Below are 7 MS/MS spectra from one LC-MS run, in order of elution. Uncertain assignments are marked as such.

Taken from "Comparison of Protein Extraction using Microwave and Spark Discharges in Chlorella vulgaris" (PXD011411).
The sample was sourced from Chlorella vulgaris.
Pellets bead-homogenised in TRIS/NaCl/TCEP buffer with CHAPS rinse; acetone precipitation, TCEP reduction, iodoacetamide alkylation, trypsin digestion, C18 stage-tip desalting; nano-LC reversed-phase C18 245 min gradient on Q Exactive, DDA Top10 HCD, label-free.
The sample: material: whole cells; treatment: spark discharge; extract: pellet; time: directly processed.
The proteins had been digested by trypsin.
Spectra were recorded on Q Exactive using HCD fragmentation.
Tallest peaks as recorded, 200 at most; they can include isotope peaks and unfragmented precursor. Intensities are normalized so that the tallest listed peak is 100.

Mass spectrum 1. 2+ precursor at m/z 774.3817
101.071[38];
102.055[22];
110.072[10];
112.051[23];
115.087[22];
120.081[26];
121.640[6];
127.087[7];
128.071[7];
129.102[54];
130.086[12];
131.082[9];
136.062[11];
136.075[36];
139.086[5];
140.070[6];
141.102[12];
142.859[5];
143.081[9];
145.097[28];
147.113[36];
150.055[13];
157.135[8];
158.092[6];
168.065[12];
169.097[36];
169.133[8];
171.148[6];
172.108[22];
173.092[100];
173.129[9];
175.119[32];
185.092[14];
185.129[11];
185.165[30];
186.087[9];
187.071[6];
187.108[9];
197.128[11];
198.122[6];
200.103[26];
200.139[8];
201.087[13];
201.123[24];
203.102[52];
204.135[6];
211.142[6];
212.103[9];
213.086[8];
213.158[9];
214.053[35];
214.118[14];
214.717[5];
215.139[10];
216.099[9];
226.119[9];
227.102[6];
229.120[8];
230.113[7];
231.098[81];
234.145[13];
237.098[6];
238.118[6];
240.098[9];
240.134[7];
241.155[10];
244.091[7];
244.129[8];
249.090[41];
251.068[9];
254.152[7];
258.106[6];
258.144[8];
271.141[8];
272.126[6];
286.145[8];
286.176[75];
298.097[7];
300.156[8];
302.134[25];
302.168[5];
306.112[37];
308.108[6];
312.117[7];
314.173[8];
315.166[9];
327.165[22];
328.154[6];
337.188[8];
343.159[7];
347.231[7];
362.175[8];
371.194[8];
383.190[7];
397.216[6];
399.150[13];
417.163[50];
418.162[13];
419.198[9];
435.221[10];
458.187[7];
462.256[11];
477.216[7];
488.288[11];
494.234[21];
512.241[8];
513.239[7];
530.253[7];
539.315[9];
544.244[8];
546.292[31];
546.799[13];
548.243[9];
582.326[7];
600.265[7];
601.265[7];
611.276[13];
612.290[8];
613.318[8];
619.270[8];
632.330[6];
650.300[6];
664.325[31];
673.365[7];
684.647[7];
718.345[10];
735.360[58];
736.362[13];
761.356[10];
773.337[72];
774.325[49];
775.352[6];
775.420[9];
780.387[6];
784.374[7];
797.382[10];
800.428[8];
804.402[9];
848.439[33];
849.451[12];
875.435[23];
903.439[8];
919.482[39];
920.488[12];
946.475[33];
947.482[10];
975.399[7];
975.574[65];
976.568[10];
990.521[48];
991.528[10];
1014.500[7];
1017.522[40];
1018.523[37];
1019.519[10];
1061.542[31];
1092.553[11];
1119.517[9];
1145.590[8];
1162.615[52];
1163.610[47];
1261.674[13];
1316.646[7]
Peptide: TEADIAAANEVDISK selected as M+1 - 0.99
Fragment annotation: immonium E = 102.055, y1-H2O = 129.102, y1-NH3 = 130.086, y1 = 147.113, a2 = 203.102, b2-H2O = 213.086, b2 = 231.098, y2 = 234.145, b3 = 302.134, y3 = 347.231, b4-H2O = 399.150, b4 = 417.163, b4 13C = 418.162, y4 = 462.256, b5-H2O = 512.241, b5 = 530.253, y7 = 804.402, y8 = 875.435, y9 = 946.475, y9 13C = 947.482, y10 = 1017.522, y10 13C = 1018.523, y10 13C2 = 1019.519, y13 = 1316.646

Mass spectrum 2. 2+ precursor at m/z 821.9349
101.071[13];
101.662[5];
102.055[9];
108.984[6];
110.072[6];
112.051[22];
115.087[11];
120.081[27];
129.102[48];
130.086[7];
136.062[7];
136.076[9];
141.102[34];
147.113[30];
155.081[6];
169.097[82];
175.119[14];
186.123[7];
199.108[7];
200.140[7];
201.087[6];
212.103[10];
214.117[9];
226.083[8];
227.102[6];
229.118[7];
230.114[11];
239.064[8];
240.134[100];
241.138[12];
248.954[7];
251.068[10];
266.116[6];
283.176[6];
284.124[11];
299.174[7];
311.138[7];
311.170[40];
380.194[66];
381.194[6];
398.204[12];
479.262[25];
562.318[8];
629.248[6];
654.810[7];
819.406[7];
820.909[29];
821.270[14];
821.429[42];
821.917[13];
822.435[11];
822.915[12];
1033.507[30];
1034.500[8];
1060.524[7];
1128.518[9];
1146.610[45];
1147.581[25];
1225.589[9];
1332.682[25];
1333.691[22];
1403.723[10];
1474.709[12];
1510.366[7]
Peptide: (+26.02)-AAAASVLDVQEATDKK - 0.90
Fragment annotation: immonium Q = 101.071, immonium E = 102.055, y1-H2O = 129.102, y1-NH3 = 130.086, a2 = 141.102, y1 = 147.113, b2 = 169.097, EA internal = 201.087, AAS-H2O internal = 212.103, AAA internal = 214.117, LD internal = 229.118, AAS internal = 230.114, b3 = 240.134, b3 13C = 241.138, a4 = 283.176, b4 = 311.170, b5-H2O = 380.194, b5-H2O 13C = 381.194, b5 = 398.204, b6-H2O = 479.262, y5 = 562.318, y7 = 819.406, y9 = 1033.507, y10 = 1146.610, y12 = 1332.682, y12 13C = 1333.691, y13 = 1403.723

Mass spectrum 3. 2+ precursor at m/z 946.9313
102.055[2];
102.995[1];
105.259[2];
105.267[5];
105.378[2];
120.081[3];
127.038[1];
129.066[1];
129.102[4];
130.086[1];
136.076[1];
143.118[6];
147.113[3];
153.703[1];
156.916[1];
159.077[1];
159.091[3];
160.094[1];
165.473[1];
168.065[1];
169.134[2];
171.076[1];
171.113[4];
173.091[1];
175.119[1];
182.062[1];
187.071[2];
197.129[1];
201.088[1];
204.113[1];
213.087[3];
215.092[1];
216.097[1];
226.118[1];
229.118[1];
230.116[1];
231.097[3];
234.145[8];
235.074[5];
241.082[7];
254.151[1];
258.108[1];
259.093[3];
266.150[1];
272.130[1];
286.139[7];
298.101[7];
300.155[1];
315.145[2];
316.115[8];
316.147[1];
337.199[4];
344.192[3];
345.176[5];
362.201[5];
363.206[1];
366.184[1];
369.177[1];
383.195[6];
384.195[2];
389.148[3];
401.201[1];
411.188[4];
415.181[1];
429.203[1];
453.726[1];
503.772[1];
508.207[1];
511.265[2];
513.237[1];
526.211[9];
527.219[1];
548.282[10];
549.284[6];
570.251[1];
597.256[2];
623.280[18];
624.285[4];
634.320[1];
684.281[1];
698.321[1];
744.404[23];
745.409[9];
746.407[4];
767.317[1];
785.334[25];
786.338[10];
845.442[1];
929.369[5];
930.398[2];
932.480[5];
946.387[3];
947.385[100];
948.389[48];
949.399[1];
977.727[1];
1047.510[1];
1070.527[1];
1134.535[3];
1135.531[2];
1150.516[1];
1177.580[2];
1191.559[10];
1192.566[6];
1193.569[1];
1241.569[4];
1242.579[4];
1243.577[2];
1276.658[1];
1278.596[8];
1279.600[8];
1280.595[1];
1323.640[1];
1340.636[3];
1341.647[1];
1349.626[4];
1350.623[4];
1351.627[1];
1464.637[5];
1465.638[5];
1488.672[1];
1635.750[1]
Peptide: EEGLDASGSN(+0.98)STPVWQSK - 0.99
Fragment annotation: a1 = 102.055, y1-H2O = 129.102, y1-NH3 = 130.086, GL-CO internal = 143.118, y1 = 147.113, AS internal = 159.077, immonium W = 159.091, immonium W 13C = 160.094, PV-CO internal = 169.134, GL internal = 171.113, EG internal = 187.071, PV internal = 197.129, QS internal = 216.097, LD internal = 229.118, a2 = 231.097, y2 = 234.145, b2-H2O = 241.082, b2 = 259.093, GLD internal = 286.139, b3-H2O = 298.101, EGL internal = 300.155, WQ internal = 315.145, b3 = 316.115, WQ internal 13C = 316.147, y3-H2O = 344.192, y3-NH3 = 345.176, y3 = 362.201, y3 13C = 363.206, a4 = 401.201, b4-H2O = 411.188, EGLD internal = 415.181, b4 = 429.203, PVWQ internal = 511.265, b5-H2O = 526.211, b5-H2O 13C = 527.219, y4 = 548.282, y4 13C = 549.284, b6-H2O = 597.256, b7-H2O = 684.281, y6 = 744.404, y6 13C = 745.409, y6 13C2 = 746.407, y7 = 845.442, y8 = 932.480, y9 = 1047.510, y10 = 1134.535, y10 13C = 1135.531, y11 = 1191.559, y11 13C = 1192.566, y11 13C2 = 1193.569, y12 = 1278.596, y12 13C = 1279.600, y12 13C2 = 1280.595, y13 = 1349.626, y13 13C = 1350.623, y13 13C2 = 1351.627, y14 = 1464.637, y14 13C = 1465.638

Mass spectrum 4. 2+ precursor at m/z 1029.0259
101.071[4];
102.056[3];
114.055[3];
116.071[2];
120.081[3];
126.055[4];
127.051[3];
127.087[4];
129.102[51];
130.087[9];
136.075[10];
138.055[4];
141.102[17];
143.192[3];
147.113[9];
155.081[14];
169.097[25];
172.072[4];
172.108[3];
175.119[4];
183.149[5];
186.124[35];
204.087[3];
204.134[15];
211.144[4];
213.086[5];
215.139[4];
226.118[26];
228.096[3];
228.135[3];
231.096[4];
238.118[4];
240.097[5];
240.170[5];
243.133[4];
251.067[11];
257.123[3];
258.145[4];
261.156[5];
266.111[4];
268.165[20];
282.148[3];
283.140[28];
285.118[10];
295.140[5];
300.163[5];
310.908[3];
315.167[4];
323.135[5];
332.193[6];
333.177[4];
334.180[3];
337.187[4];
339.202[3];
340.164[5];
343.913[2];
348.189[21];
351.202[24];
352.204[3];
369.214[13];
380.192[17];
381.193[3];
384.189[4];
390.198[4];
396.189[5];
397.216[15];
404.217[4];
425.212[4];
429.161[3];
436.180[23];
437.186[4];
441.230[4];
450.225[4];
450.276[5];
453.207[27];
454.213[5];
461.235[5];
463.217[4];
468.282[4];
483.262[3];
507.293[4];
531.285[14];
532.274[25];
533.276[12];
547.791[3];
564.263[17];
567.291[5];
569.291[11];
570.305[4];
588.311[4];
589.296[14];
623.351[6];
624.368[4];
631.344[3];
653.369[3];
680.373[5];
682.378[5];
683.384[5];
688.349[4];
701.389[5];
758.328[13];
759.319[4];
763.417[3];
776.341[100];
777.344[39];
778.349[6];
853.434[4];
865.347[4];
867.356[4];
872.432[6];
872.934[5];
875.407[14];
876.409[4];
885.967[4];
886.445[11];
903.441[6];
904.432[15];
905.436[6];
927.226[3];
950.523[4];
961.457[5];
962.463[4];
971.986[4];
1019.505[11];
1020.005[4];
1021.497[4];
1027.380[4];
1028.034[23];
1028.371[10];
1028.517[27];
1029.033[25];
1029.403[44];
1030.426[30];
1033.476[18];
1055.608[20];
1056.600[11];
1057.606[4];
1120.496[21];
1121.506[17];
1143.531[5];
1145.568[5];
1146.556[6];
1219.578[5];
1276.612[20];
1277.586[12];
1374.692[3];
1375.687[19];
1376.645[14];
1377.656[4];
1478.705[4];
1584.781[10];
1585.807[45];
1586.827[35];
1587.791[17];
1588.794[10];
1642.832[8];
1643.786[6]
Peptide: ELAPGLTVGVSGTVPDTDSGK(+57.02) - 0.25; alternatively ELAPGLTVGVSGTVPDTD(+57.02)SGK - 0.10; alternatively none of these - 0.65
The fragments leave the site open.
Fragment annotation (first sequence): a1 = 102.056, y1-H2O = 186.124, y1 = 204.134, a2 = 215.139, APG internal = 226.118, b2 = 243.133, TVG internal = 258.145, y2 = 261.156, PGL internal = 268.165, LAPG internal = 339.202, y3 = 348.189, PGLT internal = 369.214, PDTD internal = 429.161, y4 = 463.217, PGLTV internal = 468.282, y5 = 564.263, b7 = 682.378, b7 13C = 683.384, y14++ = 688.349, y7-H2O = 758.328, y7-NH3 = 759.319, y7 = 776.341, y7 13C = 777.344, y7 13C2 = 778.349, y18++ = 872.432, y18++ 13C = 872.934, y8 = 875.407, y8 13C = 876.409, y10 = 1033.476, y11 = 1120.496, y11 13C = 1121.506, y12 = 1219.578, y13 = 1276.612, y14 = 1375.687

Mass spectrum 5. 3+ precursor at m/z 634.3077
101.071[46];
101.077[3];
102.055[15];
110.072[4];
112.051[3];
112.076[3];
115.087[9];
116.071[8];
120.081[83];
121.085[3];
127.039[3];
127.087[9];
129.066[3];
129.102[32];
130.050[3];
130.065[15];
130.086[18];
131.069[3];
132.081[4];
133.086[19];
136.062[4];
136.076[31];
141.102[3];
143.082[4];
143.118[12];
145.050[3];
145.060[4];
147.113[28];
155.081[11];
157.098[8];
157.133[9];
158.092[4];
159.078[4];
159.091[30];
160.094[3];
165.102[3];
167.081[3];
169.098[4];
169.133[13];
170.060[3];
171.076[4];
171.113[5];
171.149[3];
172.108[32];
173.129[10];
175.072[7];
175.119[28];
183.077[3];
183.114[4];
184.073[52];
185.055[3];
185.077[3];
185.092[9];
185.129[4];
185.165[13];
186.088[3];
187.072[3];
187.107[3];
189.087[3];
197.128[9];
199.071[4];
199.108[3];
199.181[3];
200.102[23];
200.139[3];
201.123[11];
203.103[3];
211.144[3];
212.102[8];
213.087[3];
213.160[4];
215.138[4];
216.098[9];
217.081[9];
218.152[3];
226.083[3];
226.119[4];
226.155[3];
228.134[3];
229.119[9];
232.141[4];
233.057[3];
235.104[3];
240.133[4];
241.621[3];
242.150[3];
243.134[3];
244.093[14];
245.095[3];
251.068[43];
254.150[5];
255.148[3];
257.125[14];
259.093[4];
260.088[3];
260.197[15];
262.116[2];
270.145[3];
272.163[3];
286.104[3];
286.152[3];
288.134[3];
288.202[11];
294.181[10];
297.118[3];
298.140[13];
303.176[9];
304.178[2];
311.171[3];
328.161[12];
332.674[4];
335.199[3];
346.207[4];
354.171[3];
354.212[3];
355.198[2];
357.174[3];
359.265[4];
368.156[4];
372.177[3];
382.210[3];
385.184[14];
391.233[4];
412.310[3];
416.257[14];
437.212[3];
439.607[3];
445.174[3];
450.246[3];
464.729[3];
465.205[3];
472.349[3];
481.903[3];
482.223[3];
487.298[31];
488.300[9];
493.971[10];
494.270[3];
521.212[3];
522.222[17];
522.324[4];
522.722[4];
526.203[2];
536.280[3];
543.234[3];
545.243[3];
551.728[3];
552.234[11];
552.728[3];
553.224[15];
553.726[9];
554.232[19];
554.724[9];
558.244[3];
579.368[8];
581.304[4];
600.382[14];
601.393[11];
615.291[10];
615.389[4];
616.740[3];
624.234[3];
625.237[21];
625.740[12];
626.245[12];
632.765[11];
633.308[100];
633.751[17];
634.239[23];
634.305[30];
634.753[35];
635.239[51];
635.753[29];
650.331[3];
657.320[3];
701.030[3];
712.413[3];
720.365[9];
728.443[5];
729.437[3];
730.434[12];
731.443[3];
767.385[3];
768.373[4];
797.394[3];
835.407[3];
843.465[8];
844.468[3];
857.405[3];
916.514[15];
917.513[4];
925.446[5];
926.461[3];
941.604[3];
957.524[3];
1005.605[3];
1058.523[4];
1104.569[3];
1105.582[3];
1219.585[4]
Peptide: DSITTYDNFDQLALAGR selected as M+1 - 0.98
Fragment annotation: immonium Q = 101.071, immonium F = 120.081, immonium F 13C = 121.085, immonium Y = 136.076, y1-NH3 = 158.092, a2 = 175.072, y1 = 175.119, b2-H2O = 185.055, y2 = 232.141, LAG internal = 242.150, y3-NH3 = 286.152, b3-H2O = 298.140, y3 = 303.176, y3 13C = 304.178, DQL internal = 357.174, y4 = 416.257, y5 = 487.298, y5 13C = 488.300, y6 = 600.382, y7 = 728.443, y8 = 843.465, y8 13C = 844.468, y10 = 1104.569, y10 13C = 1105.582, y11 = 1219.585

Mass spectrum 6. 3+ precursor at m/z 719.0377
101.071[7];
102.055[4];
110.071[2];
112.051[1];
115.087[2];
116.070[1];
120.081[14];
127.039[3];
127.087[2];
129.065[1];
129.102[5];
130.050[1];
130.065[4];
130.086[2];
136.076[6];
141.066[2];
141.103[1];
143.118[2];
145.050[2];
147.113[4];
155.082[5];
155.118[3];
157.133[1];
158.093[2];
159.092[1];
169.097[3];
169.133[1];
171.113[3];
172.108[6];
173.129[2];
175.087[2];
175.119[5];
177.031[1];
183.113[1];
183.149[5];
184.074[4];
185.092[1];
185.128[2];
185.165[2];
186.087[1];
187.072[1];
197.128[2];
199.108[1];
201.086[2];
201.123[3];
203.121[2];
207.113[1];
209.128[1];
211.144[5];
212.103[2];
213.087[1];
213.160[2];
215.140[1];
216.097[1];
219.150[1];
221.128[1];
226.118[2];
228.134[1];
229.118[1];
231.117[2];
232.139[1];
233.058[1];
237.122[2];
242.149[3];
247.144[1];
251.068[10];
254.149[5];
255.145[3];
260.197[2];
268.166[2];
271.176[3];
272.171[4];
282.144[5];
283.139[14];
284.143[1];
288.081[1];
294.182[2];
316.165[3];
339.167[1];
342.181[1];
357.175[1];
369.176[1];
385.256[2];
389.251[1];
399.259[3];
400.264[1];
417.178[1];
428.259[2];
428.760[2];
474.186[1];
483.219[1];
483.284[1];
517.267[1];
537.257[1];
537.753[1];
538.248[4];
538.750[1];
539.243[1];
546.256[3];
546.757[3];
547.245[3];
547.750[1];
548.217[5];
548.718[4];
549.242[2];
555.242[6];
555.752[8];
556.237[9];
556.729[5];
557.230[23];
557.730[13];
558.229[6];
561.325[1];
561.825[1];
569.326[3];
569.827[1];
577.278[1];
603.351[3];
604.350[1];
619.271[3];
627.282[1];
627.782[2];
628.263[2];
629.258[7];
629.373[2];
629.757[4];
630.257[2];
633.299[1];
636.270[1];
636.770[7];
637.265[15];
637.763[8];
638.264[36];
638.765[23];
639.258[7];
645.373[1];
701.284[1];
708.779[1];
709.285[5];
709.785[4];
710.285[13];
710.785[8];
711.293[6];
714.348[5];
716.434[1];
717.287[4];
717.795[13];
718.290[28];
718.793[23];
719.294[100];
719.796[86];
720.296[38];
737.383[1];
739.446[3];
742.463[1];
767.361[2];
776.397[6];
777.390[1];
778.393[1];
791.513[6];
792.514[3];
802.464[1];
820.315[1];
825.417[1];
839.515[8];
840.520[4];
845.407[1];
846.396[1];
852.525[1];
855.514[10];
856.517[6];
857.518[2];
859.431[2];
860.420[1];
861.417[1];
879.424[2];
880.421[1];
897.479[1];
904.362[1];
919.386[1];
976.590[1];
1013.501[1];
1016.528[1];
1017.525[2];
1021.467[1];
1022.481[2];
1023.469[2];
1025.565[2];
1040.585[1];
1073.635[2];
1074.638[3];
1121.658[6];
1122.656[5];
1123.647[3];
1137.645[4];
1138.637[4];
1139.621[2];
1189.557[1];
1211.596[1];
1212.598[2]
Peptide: VMAEN(+0.98)GDSVLPGQPLM(+15.99)IIRP selected as M+1 - 0.50; alternatively VMAENGDSVLPGQPLM(+15.99)IIRP selected as M+2 - 0.05; alternatively none of these - 0.45
A deamidated peptide is hard to tell from a heavier isotope of the unmodified one.
Fragment annotation (first sequence): immonium Q = 101.071, immonium E = 102.055, y1 = 116.070, a2 = 203.121, b2 = 231.117, y2-NH3 = 255.145, y2 = 272.171, y3 = 385.256, y7++ = 428.259, y7++ 13C = 428.760, y10++ = 569.326, y10++ 13C = 569.827, y5 = 645.373, y7-CH4SO = 791.513, y7-CH4SO 13C = 792.514, y7 = 855.514, y7 13C = 856.517, y7 13C2 = 857.518, y9-CH4SO = 976.590, y9 = 1040.585, y10 = 1137.645

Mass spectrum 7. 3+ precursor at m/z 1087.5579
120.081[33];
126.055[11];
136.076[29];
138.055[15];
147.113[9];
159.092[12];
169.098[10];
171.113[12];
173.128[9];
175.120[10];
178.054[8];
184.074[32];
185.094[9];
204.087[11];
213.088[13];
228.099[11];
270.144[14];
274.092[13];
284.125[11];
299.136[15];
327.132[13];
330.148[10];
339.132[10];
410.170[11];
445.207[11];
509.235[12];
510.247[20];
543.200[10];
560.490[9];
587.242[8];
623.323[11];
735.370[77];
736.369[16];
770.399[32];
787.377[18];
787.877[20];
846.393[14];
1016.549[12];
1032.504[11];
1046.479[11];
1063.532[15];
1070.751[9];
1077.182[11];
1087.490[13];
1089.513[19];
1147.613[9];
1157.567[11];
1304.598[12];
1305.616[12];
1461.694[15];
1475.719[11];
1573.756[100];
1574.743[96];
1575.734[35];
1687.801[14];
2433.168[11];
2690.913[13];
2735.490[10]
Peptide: GTSAQPASLYLSLNGLLPTATNGFDFLGFMR selected as M+1 - 0.80; alternatively GTSAQPASLYLSLN(+0.98)GLLPTATNGFDFLGFMR - 0.10
A deamidated peptide is hard to tell from a heavier isotope of the unmodified one.
Fragment annotation (first sequence): immonium F = 120.081, immonium Y = 136.076, y1 = 175.120, b3-H2O = 228.099, PTA internal = 270.144, b4-H2O = 299.136, FDF internal = 410.170, b5 = 445.207, y4 = 510.247, y5 = 623.323, y6 = 770.399, y14++ = 787.377, y14++ 13C = 787.877, y8 = 1032.504, y9 = 1089.513, y11 = 1304.598, y14 = 1573.756